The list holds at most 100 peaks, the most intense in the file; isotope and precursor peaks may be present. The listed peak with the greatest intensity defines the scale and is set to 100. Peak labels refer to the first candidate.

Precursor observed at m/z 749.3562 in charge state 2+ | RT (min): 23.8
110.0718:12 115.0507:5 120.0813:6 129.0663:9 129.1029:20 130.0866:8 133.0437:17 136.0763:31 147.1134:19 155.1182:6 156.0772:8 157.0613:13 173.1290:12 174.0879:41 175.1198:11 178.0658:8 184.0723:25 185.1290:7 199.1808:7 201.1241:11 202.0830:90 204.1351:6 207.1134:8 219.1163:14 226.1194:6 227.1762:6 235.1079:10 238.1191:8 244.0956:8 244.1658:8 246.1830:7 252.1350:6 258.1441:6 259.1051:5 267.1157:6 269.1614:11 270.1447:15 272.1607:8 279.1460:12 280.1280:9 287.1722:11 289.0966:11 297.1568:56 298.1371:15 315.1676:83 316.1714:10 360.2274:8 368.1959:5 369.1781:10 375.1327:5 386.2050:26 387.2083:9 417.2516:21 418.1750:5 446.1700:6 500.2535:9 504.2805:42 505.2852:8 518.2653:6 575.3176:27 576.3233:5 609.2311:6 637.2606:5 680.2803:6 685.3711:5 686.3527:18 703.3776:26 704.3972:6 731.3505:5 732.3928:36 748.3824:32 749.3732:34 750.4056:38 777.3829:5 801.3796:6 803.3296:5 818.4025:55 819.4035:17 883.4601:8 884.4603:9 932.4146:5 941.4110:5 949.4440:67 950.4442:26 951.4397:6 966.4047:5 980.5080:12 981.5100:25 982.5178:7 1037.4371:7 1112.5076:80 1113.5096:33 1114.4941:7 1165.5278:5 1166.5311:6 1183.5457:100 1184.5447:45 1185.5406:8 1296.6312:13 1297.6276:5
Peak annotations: 1183.5457 = y11, 202.0830 = b2, 315.1676 = b3, 1112.5076 = y10, 949.4440 = y9, 297.1568 = b3-18, 818.4025 = y8, 1184.5447 = y11 M+1, 504.2805 = y5, 174.0879 = a2, 1113.5096 = y10 M+1, 136.0763 = immonium Y, 575.3176 = y6, 703.3776 = y7, 386.2050 = b4, 950.4442 = y9 M+1, 184.0723 = b2-18, 417.2516 = y4, 129.1029 = y1-18, 147.1134 = y1, 686.3527 = y7-17, 819.4035 = y8 M+1, 298.1371 = b3-17, 1296.6312 = y12, 173.1290 = internal-SI-28, 201.1241 = internal-SI, 287.1722 = a3, 369.1781 = b4-17, 316.1714 = b3 M+1, 235.1079 = internal-AY, 387.2083 = b4 M+1, 1185.5406 = y11 M+2, 207.1134 = internal-AY-28, 130.0866 = y1-17, 505.2852 = y5 M+1, 360.2274 = y3, 272.1607 = internal-SIA, 244.0956 = internal-DQ, 246.1830 = y2, 185.1290 = internal-IA, 1166.5311 = y11-18 M+1, 951.4397 = y9 M+2, 801.3796 = y8-17, 446.1700 = internal-MDQA, 576.3233 = y6 M+1, 932.4146 = y9-17, 1297.6276 = y12 M+1, 368.1959 = b4-18, 685.3711 = y7-18, 1165.5278 = y11-18, 259.1051 = internal-SGN, 375.1327 = internal-MDQ
Sequence: NSIAYMDQASGNVK
Estimated confidence: near certain, 99%
PTMs: none | Elemental formula: C62H100N18O23S | Share of listed intensity explained: 70% | Protein match: Collagen alpha-1(III) chain (COL3A1, P02461) | Taxon: Homo sapiens

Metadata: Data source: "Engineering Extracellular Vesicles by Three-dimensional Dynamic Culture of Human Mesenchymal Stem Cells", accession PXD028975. The sample material stems from Homo sapiens. Conditions of this sample: strain: primary bone marrow mesenchymal stem cells; material: extracellular vesicles from conditioned medium; treatment: 3D dynamic aggregate culture; medium: alpha-MEM with 10% EV-depleted fetal bovine serum; extract: PEG precipitation, S-trap digest, high pH reversed-phase fractionation. Digestion enzyme: trypsin. Source instrument: Q Exactive HF.